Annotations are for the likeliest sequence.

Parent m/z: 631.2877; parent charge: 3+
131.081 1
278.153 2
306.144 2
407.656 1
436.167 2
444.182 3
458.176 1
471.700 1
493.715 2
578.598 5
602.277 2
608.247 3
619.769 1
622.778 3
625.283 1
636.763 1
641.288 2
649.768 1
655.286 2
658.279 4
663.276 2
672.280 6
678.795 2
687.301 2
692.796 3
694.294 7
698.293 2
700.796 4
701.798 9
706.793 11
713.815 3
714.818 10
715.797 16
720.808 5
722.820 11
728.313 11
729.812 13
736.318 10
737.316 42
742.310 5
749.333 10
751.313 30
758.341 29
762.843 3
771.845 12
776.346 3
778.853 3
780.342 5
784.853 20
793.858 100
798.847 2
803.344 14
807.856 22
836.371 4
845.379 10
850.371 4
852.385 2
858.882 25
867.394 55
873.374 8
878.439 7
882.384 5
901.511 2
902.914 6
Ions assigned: no ion series assigned
First choice: not identified
Measured neutral mass: 1890.841 Da

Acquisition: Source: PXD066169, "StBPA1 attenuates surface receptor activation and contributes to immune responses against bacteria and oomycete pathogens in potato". Sample species: Solanum tuberosum. The sample: material: recombinant protein (GST-StBPA) in vitro kinase reaction; treatment: MBP-StBAK1 kinase domain. Cleavage enzyme: trypsin. The instrument was Q Exactive.